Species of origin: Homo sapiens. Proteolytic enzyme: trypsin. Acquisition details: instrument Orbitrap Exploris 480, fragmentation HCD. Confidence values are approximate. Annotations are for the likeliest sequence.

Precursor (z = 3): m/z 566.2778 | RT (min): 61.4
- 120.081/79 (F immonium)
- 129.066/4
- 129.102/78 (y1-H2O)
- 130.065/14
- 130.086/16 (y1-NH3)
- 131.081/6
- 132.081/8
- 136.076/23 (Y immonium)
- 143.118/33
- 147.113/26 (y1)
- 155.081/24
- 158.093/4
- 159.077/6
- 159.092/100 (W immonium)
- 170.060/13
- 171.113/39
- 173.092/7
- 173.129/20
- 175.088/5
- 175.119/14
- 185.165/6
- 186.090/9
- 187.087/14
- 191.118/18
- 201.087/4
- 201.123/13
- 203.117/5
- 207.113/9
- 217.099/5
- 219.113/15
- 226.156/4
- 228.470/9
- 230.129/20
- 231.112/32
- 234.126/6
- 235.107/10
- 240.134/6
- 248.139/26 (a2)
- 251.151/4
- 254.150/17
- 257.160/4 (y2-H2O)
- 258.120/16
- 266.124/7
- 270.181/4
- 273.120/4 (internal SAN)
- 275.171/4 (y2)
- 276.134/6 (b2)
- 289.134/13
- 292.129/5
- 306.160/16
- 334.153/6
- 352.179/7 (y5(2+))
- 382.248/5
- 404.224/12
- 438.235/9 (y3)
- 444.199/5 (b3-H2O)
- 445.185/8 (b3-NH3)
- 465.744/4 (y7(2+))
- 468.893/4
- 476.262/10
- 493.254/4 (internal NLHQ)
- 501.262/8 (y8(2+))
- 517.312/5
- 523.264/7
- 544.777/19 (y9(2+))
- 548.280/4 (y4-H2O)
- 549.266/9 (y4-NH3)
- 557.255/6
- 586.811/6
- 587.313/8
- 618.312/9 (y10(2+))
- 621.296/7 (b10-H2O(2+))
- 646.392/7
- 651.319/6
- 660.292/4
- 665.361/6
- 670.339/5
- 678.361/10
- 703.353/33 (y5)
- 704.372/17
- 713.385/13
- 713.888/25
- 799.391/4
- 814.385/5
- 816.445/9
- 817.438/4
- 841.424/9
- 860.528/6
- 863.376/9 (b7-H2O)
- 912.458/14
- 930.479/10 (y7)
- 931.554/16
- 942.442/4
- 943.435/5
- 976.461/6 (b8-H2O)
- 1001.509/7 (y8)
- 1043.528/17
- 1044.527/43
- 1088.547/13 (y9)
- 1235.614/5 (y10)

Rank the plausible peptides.
#1 QFWFSANLHQYQK: 0.99
Likely interfering peptide: AVVPGVKPQDWISAAR, 3+, precursor 565.32. Ions: b2 at 171.11 | y1 at 175.12 | b3 at 270.18 | y4 at 404.22 | y5 at 517.31 | y9 at 1043.53